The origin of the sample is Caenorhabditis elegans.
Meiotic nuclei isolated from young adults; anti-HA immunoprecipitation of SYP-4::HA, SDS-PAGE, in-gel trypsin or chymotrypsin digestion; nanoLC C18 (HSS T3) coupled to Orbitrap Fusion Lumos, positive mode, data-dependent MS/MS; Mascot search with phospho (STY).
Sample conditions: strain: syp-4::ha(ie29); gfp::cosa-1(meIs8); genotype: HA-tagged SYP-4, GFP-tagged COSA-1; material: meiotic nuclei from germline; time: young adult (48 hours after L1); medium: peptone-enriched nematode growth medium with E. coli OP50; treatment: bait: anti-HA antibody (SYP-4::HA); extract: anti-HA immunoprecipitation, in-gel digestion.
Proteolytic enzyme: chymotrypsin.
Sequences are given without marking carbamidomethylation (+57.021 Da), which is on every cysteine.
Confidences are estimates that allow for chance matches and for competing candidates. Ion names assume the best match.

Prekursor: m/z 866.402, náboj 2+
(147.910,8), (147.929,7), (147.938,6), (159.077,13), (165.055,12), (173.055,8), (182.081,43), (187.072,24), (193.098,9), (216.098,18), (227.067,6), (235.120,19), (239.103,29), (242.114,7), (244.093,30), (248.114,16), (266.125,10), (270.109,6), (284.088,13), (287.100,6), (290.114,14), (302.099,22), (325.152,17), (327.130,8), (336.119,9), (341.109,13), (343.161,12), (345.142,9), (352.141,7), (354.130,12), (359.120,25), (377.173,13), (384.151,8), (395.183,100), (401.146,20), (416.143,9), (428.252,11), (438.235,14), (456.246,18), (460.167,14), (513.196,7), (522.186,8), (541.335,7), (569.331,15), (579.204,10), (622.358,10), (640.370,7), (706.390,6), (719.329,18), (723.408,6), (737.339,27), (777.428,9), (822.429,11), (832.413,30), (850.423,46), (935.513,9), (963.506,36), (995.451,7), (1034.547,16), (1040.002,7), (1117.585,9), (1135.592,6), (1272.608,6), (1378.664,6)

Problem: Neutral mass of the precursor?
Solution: The expression (m/z − 1.00728) × 2 evaluates to 1730.789 Da.

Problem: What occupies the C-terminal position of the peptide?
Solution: Y = tyrosine.

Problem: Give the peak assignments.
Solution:
| m/z | ion |
|---|---|
| 182.081 | y1 +Y |
| 239.103 | y2 +G |
| 354.130 | y3 +D |
| 395.183 | b3 +AWH |
| 737.339 | b7 |
| 850.423 | b8 +I |
| 963.506 | b9 +I |
| 1034.547 | b10 +A |
| 1135.592 | b11 +T |
| 336.119 | y3-H2O |
| 522.186 | y5-H2O |
| 579.204 | y6-H2O |
| 377.173 | b3-H2O |
| 719.329 | b7-H2O |
| 832.413 | b8-H2O |
| 1117.585 | b11-H2O |
| 822.429 | a8 |
| 935.513 | a9 |
| 159.077 | internal GT |
| 173.055 | internal DG |
| 187.072 | internal GE |
| 216.098 | internal TGG |
| 235.120 | internal HP |
| 242.114 | internal PSG |
| 244.093 | internal GGE |
| 284.088 | internal GED-H2O |
| 302.099 | internal GED |
| 343.161 | internal PSGT |
| 345.142 | internal TGGE |
| 359.120 | internal GGED |
| 456.246 | internal PSGTI |
| 569.331 | internal PSGTII |

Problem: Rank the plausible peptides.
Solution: AWHPSGTIIATGGEDGY (near certain, 99%)

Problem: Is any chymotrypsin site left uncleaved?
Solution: Count: 1. Location: after W2.

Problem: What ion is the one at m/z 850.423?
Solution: The peak at m/z 850.423 belongs to b8, i.e. the first 8 residues (AWHPSGTI), charge 1+.